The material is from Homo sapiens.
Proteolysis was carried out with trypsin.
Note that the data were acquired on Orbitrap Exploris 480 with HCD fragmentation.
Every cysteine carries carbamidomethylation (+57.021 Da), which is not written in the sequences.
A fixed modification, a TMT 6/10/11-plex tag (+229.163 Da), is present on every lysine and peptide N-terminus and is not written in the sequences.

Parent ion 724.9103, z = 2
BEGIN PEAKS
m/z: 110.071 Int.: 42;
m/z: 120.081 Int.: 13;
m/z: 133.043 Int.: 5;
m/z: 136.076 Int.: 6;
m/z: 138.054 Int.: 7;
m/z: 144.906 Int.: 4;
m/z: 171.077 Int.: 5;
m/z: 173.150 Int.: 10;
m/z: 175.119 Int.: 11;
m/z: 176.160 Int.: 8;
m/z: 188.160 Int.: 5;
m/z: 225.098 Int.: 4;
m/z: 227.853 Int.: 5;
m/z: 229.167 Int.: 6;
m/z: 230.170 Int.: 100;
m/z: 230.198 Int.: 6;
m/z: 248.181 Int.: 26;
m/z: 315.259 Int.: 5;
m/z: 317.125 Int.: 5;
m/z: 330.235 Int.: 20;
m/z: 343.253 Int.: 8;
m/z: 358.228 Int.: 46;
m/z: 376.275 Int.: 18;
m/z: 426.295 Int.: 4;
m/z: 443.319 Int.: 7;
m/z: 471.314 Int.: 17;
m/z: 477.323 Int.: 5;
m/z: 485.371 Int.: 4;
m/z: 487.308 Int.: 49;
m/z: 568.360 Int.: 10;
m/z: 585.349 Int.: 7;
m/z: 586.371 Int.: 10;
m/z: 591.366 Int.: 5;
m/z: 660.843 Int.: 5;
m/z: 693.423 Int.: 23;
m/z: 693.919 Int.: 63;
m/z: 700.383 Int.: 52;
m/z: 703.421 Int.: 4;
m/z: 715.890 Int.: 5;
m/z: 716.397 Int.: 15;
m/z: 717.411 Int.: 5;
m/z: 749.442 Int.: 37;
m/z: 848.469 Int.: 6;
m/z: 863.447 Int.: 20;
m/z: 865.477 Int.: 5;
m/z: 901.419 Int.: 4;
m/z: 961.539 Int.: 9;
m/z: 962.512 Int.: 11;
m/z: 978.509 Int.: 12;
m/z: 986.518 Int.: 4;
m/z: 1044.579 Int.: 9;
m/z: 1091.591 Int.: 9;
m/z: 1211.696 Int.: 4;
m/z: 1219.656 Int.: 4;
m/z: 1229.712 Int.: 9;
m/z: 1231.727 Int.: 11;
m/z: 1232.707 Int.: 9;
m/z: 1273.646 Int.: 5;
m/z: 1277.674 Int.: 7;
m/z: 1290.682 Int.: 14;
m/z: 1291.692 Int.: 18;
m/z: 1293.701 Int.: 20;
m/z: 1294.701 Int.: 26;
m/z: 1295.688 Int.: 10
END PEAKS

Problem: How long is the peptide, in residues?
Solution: It has 8 residues.

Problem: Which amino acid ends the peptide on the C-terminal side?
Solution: Lysine, symbol K.

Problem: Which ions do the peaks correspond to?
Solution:
ion	m/z
cleaved tag	230.170
b4	700.383
y2	487.308
b1	358.228
y4	749.442
b5	863.447
a1	330.235
y1	376.275
b2	471.314
precursor-NH3(2+)	716.397
y6	978.509
b6	962.512
y3-H2O	568.360
y3	586.371
y7	1091.591
b3	585.349
a2	443.319
imm Y	136.076

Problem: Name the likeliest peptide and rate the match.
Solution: QINDYVE[Dehydrated]K
Confidence: 90%

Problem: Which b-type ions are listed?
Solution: b1, b2, b3, b4, b5 and b6.

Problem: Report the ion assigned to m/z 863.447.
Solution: Assignment for m/z 863.447: b5, i.e. the first 5 residues (QINDY), charge 1+.

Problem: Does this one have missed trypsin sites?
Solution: No missed cleavages.